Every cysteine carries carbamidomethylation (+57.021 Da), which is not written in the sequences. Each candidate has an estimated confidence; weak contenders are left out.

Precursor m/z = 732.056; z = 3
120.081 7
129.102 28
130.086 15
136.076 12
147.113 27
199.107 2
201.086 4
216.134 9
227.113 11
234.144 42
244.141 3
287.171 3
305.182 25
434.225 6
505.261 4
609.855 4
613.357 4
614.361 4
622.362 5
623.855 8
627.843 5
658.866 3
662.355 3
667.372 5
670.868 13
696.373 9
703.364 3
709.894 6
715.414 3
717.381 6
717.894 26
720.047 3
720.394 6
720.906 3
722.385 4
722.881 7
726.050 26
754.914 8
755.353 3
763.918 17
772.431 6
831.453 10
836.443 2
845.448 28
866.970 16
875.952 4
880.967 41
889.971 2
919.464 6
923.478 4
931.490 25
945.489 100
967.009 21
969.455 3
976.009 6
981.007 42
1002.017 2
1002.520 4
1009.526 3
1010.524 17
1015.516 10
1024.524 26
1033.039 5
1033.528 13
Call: SRLSGLTGPTVRDVSYAEASK
How sure: 99%
Mods: none | Elemental formula: C93H156N28O33 | Calculated mass: 2193.1390 Da | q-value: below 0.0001 | Residues whose order the peaks leave open: S1-R2, G5-L6, P9-R12
Ion assignments: b18^2+ = 945.489, y2 = 234.144, b19^2+ = 981.007, b17^2+ = 880.967, y1-H2O = 129.102, b16^2+ = 845.448, y1 = 147.113, precursor-H2O^3+ = 726.050, b20^2+ = 1024.524, y3 = 305.182, y19-H2O^2+ = 967.009, b15^2+ = 763.918, y1-NH3 = 130.086, b13^2+ = 670.868, Y immonium = 136.076, b2-NH3 = 227.113, b20-H2O^2+ = 1015.516, y2-H2O = 216.134, b15-H2O^2+ = 754.914, y18^2+ = 919.464, b8 = 772.431, y19^2+ = 976.009, y4 = 434.225, y5 = 505.261, b6 = 614.361, internal AE = 201.086, b12^2+ = 613.357, y17^2+ = 875.952, y9 = 969.455, b2 = 244.141, b7 = 715.414, y7 = 755.353, b13-NH3^2+ = 662.355, y3-H2O = 287.171, b16-H2O^2+ = 836.443, internal PT = 199.107

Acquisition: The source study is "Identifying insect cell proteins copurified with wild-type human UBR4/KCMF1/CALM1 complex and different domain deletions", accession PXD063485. The biological source of the sample is Trichoplusia ni. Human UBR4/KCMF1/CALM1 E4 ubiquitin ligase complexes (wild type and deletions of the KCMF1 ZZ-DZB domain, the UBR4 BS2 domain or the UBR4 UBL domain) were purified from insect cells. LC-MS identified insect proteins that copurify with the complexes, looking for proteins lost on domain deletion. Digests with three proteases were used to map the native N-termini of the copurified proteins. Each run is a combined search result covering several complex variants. Experimental condition: strain: High Five cells; material: purified recombinant human UBR4/KCMF1/CALM1 complex with copurified insect proteins; extract: HisTrap affinity and size-exclusion purification. The sample was digested using trypsin. The mass spectrometer used was Orbitrap Exploris 480, with HCD as the fragmentation method.